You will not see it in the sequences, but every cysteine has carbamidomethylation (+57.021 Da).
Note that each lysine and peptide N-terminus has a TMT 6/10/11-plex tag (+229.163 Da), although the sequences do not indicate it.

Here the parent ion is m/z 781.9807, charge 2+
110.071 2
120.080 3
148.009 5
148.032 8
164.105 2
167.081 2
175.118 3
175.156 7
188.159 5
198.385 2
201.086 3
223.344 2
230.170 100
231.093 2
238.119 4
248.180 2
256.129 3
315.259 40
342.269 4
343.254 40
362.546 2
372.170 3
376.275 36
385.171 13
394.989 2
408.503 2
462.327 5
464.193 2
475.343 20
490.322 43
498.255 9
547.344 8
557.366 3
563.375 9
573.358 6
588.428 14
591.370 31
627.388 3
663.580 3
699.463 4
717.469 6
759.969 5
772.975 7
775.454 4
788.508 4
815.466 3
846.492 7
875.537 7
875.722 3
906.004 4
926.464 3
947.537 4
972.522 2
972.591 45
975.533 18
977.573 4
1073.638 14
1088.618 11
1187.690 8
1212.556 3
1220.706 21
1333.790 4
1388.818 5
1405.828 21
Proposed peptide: IFTPSAEIVK [0.99]
PTMs: only the fixed ones
Chemical formula: C68[13C]8H125N13[15N]2O19
Backbone bonds with an ion: 9 of 9
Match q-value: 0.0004
Species: Mus musculus
Observed mass: 1561.947 Da
Stretches of unproven order: none
Ions assigned: 376.28 is y1 | 475.34 is y2 | 588.43 is y3 | 717.47 is y4 | 788.51 is y5 | 875.54 is y6 | 972.59 is y7 | 1073.64 is y8 | 1220.71 is y9 | 343.25 is b1 | 490.32 is b2 | 591.37 is b3 | 775.45 is b5 | 846.49 is b6 | 975.53 is b7 | 1088.62 is b8 | 1187.69 is b9 | 699.46 is y4-H2O | 573.36 is b3-H2O | 315.26 is a1 | 462.33 is a2 | 563.38 is a3 | 947.54 is a7 | 772.98 is precursor-H2O++ | 201.09 is internal AE | 238.12 is internal PSA-H2O | 256.13 is internal PSA | 385.17 is internal PSAE | 498.26 is internal PSAEI | 120.08 is immonium F | 230.17 is cleaved tag

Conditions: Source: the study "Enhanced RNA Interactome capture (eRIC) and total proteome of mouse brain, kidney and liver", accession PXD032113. The sample comes from Mus musculus. The sample: strain: C57BL/6J; genotype: wild type. The proteins were cleaved with trypsin. Measured on Orbitrap Fusion Lumos.